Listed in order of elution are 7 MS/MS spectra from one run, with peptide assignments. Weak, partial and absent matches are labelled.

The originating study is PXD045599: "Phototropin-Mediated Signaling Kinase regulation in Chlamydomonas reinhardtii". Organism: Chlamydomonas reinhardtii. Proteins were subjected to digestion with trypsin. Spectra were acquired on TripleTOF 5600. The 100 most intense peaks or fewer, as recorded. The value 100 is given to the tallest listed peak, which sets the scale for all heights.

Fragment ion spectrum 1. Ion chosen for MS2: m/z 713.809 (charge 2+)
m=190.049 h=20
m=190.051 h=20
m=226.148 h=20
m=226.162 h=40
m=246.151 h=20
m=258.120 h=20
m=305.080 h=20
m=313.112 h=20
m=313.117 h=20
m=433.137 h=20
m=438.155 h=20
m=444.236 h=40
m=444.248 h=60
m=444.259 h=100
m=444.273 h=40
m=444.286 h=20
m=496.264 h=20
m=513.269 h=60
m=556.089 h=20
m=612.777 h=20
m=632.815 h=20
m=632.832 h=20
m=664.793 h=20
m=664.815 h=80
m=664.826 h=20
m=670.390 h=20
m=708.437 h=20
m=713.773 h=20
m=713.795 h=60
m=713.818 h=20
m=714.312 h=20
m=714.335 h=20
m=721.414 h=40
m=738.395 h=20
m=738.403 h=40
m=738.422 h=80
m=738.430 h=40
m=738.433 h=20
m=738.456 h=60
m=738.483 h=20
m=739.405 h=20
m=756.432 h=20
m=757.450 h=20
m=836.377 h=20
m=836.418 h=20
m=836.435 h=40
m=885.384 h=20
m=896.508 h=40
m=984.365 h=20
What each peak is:
444.26	y(4)
664.82	p-H3PO4++
738.42	y(7)-H3PO4
513.27	y(5)-H3PO4
896.51	y(9)-H3PO4
190.05	b(1)
246.15	y(2)
305.08	b(2)
433.14	b(3)
836.42	y(7)
885.38	b(8)-H3PO4
Plausible peptides:
1) (ac)-M(ox)DQSAPKS(ph)PTAR | fairly confident, 90%
2) (ac)-M(ox)DQS(ph)APKSPTAR | doubtful, 10%
The site of the modification is ambiguous.
Modified residues: acetylation on the N-terminus, oxidation on M1 and phosphorylation on S8; Share of listed intensity explained: 32%; Cleavages seen: 6 of 11; Protein's organism: Chlamydomonas reinhardtii

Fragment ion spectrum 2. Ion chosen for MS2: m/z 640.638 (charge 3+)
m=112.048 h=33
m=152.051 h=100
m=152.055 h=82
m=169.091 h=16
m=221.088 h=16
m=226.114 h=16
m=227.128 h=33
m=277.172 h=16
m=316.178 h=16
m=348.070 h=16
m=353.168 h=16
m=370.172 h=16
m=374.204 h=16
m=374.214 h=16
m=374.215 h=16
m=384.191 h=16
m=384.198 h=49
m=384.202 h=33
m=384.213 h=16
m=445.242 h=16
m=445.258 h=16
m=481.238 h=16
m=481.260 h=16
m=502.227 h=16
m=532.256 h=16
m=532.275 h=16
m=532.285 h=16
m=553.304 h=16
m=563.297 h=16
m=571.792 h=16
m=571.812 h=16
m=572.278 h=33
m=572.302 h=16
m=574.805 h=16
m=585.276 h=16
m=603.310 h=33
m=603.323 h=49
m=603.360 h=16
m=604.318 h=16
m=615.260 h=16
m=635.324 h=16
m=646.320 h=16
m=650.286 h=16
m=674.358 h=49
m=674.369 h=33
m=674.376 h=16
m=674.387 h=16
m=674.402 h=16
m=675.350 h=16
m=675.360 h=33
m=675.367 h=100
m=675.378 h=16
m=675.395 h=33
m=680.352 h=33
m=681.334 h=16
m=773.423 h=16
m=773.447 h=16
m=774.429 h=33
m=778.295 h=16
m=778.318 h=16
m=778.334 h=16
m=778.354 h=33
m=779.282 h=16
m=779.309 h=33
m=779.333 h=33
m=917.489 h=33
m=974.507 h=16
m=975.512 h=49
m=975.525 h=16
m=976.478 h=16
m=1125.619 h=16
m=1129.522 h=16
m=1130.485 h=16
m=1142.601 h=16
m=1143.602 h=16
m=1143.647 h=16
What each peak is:
384.20	b(4)-H3PO4
603.32	y(7)
674.36	y(8)
680.35	b(7)-H3PO4
917.49	y(11)
370.17	int PAGGS
374.22	y(4)
445.26	y(5)
481.26	b(5)-H3PO4
502.23	b(10)++
532.29	y(6)
563.30	y(14)-NH3++
571.79	y(14)++
574.81	b(13)-H3PO4++
615.26	b(13)-NH3++
650.29	b(14)-H2O++
773.42	y(9)
778.32	b(7)
974.51	y(12)
1130.49	b(12)-NH3
1142.60	y(14)
1143.60	y(14) M+1
Plausible peptides:
1) RTGS(ph)PAQPAGGSVAASAGAAR | fairly confident, 90%
2) RT(ph)GSPAQPAGGSVAASAGAAR | doubtful, 10%
The site of the modification is ambiguous.
Modified residues: phosphorylation on S4; Share of listed intensity explained: 27%; Cleavages seen: 9 of 20; Protein's organism: Chlamydomonas reinhardtii

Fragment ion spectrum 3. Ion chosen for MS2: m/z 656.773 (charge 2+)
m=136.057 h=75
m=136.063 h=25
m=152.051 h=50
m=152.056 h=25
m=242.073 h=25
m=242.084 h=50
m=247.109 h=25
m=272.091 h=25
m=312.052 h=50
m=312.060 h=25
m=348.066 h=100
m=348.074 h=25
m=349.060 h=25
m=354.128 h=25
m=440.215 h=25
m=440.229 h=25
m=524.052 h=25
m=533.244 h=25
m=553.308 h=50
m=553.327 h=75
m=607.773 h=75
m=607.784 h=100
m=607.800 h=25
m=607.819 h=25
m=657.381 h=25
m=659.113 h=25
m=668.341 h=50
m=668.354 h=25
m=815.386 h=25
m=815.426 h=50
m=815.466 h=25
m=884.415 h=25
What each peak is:
607.78	p-H3PO4++
553.33	y(4)
815.43	y(6)
242.07	b(3)-H3PO4
312.06	a(3)
440.23	y(3)
668.35	y(5)
Plausible peptides:
1) GS(ph)DSAFDLHQR | leaning, 65%
2) GSDS(ph)AFDLHQR | doubtful, 35%
The site of the modification is ambiguous.
Protein's organism: Chlamydomonas reinhardtii

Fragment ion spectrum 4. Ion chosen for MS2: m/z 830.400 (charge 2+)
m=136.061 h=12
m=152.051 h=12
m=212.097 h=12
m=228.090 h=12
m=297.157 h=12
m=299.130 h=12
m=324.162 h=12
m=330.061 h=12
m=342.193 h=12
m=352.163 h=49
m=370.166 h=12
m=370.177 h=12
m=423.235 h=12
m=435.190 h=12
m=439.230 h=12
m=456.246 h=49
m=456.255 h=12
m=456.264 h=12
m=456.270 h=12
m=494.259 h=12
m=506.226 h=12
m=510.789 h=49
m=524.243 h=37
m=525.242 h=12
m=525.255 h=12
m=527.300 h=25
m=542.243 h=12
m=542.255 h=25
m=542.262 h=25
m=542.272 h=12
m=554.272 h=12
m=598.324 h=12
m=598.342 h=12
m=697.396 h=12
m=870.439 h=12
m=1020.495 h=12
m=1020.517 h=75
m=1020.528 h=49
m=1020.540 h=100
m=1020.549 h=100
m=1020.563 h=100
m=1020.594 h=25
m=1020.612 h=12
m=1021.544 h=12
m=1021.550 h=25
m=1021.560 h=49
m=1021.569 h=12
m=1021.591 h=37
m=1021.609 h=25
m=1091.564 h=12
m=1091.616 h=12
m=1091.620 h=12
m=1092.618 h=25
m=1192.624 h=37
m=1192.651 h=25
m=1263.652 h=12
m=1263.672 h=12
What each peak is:
1020.55	y(10)
1192.62	y(12)
527.30	y(5)
542.26	b(7)-H3PO4
299.13	b(4)-H3PO4
370.18	b(5)-H3PO4
439.23	y(4)-NH3
456.26	y(4)
494.26	int PPEVA
598.32	y(6)
697.40	y(7)
1091.56	y(11)
1263.67	y(13)
Plausible peptides:
1) TGS(ph)AATAPPEVAAPPSR | tentative, 50%
2) T(ph)GSAATAPPEVAAPPSR | tentative, 50%
The site of the modification is ambiguous.
Protein's organism: Chlamydomonas reinhardtii

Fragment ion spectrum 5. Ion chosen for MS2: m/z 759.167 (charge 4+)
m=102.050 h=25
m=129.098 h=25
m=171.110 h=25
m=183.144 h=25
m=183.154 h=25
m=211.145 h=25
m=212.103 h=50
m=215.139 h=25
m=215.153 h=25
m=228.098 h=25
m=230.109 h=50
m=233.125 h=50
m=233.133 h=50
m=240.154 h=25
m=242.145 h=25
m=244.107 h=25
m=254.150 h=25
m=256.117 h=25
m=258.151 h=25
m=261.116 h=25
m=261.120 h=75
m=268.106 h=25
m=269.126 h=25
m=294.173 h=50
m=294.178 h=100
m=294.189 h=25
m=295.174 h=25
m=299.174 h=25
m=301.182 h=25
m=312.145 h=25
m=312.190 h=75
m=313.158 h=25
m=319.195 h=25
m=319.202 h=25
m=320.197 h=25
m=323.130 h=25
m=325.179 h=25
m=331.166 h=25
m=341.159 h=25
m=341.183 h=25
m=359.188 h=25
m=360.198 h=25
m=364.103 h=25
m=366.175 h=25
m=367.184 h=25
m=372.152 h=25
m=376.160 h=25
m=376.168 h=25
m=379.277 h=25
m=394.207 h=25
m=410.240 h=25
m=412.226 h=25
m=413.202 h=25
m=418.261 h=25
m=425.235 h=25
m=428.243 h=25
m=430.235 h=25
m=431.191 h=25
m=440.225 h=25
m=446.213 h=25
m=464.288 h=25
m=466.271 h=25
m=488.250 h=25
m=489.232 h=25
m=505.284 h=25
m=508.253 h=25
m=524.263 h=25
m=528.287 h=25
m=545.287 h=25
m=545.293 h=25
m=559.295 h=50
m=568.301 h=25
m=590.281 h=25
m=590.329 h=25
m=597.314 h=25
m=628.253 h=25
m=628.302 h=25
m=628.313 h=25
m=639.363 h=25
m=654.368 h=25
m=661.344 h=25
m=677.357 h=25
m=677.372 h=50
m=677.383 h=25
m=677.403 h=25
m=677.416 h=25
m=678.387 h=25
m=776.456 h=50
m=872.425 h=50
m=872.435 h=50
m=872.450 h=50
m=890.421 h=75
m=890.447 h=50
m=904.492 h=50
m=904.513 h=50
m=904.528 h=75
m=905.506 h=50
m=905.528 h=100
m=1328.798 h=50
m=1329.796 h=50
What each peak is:
890.42	b(9)
559.30	y(6)-NH3
776.46	y(8)
872.43	b(9)-H2O
904.51	y(10)
1328.80	y(14)
1329.80	y(14) M+1
301.18	y(3)-H2O
319.20	y(3)
418.26	y(4)
425.24	b(4)-CH4SO
489.23	b(4)
590.28	b(5)
677.38	y(7)
Plausible peptides:
1) LLM(ox)DTAGTAPYVQGTAVPITLGAVTSAVATK | fairly confident, 90%
Modified residues: oxidation on M3; Share of listed intensity explained: 17%; Cleavages seen: 9 of 30

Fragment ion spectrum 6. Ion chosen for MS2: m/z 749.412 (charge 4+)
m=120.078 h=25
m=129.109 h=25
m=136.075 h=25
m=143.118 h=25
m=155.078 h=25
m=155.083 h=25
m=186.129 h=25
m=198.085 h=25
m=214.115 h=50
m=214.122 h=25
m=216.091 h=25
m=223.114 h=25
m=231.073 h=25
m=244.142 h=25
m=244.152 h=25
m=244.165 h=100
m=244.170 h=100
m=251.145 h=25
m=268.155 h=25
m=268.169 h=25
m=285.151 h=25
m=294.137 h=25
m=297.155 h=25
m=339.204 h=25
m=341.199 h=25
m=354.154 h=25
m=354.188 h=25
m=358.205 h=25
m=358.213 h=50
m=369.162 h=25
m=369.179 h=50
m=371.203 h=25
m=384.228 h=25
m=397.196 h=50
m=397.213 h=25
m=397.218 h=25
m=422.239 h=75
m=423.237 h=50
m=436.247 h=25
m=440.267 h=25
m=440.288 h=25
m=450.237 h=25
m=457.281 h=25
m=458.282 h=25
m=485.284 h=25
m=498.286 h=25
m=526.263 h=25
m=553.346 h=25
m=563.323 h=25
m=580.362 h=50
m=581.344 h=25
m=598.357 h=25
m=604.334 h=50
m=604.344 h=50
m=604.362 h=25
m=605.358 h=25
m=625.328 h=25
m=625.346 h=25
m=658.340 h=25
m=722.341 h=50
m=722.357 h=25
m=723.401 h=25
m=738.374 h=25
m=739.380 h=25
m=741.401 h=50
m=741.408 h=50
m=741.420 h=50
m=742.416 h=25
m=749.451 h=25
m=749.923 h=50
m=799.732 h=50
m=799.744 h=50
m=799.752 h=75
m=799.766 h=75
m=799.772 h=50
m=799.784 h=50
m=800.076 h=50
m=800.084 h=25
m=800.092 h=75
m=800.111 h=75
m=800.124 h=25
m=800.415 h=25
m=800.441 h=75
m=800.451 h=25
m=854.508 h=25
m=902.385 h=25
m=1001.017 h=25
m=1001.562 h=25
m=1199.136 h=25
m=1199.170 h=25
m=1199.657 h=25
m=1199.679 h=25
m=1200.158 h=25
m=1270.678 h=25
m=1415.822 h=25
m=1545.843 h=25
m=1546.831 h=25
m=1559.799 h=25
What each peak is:
244.17	y(2)
799.75	y(21)+++
604.34	y(5)
741.40	y(6)
120.08	imm(F)
143.12	a(2)
358.21	y(3)
371.20	y(6)++
384.23	b(4)
457.28	y(4)
598.36	b(6)
1001.02	y(17)++
1199.14	y(21)++
Plausible peptides:
1) LGVNTIPGIEEVNIFKDDSVIHFVNPK | fairly confident, 90%
Modified residues: none; Share of listed intensity explained: 15%; Cleavages seen: 8 of 26; Protein's organism: Chlamydomonas reinhardtii

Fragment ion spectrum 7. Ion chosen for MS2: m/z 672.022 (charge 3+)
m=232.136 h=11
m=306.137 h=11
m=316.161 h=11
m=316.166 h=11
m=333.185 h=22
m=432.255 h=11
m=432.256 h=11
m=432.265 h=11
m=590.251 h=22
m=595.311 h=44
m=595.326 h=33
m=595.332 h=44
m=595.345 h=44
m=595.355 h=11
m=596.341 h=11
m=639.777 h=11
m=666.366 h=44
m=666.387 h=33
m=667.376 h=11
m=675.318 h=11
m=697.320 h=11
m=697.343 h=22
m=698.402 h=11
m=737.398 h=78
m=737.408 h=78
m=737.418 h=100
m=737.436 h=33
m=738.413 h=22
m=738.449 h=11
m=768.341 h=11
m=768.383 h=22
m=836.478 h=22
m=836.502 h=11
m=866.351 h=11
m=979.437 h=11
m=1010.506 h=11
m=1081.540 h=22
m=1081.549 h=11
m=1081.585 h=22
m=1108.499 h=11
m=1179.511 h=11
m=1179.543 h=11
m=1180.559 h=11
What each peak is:
737.41	b(8)
666.37	b(7)
333.19	y(3)
738.41	b(8) M+1
768.38	b(15)-H2O++
836.48	b(9)
316.16	y(3)-NH3
667.38	b(7) M+1
Plausible peptides:
1) QAAARAPAVS(ph)LSPPRAGASR | doubtful, 25%
2) QAAARAPAVSLS(ph)PPRAGASR | doubtful, 25%
3) QAAARAPAVSLSPPRAGAS(ph)R | doubtful, 10%
The site of the modification is ambiguous.